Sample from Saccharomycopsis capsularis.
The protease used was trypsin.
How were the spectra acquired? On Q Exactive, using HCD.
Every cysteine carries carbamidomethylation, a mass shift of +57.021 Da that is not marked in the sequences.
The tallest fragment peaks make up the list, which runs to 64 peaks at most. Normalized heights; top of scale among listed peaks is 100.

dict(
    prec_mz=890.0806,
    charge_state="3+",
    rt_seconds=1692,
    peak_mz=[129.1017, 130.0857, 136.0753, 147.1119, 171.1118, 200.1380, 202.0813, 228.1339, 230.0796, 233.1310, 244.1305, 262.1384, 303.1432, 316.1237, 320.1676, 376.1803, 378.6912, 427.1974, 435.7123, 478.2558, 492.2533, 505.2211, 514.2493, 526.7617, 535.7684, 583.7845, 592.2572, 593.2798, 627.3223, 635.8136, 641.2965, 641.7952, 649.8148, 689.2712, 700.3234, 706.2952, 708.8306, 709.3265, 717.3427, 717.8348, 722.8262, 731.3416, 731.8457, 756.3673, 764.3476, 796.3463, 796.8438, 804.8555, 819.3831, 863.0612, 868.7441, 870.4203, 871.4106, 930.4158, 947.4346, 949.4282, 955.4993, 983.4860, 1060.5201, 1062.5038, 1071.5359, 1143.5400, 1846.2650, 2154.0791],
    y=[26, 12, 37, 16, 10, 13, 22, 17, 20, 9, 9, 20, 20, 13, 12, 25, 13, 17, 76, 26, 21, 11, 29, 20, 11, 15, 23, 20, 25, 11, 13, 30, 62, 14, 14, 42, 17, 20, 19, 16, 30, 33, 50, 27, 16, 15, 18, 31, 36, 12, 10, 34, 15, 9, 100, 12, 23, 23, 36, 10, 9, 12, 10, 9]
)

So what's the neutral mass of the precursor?
2667.220 Da, i.e. (m/z − 1.00728) × 3.

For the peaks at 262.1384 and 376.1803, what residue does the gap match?
The observed gap, 114.0419, agrees with the residue mass of asparagine (N), 114.0429.

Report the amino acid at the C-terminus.
The residue is lysine (K).

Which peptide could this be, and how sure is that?
1. YRGHLQ(deam)NISNNYM(ox)IGAINSENDK [0.95]

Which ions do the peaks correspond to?
147.1119 (y1 +K), 262.1384 (y2 +D), 376.1803 (y3 +N), 505.2211 (y4 +E), 592.2572 (y5 +S), 706.2952 (y6 +N), 819.3831 (y7 +I), 947.4346 (y9 +GA), 1060.5201 (y10 +I), 320.1676 (b2 +YR), 514.2493 (b4 +GH), 756.3673 (b6 +LQ(deam)), 378.6912 (b6++), 870.4203 (b7 +N), 435.7123 (b7++), 492.2533 (b8++ +I), 535.7684 (b9++ +S), 649.8148 (b11++ +NN), 731.3416 (b12++ +Y), 804.8555 (b13++ +M(ox)), 129.1017 (y1-H2O), 130.0857 (y1-NH3), 244.1305 (y2-H2O), 689.2712 (y6-NH3), 930.4158 (y9-NH3), 303.1432 (b2-NH3), 427.1974 (b7-NH3++), 526.7617 (b9-H2O++), 583.7845 (b10-H2O++), 641.2965 (b11-NH3++), 722.8262 (b12-NH3++), 796.3463 (b13-NH3++), 868.7441 (precursor-CH4SO+++), 171.1118 (IG internal), 200.1380 (NI-CO internal), 202.0813 (SN internal), 228.1339 (NI internal), 316.1237 (SNN internal), 136.0753 (imm Y), 731.8457 (b12++ isotope), 796.8438 (b13-NH3++ isotope)

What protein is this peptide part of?
Aconitate hydratase, mitochondrial (DASC09_030410, A0AAV5QMB7, Saccharomycopsis crataegensis), residues 608 to 630.

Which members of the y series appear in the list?
y1, y2, y3, y4, y5, y6, y7, y9 and y10.

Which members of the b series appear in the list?
b2, b4, b6, b7, b8, b9, b11, b12 and b13.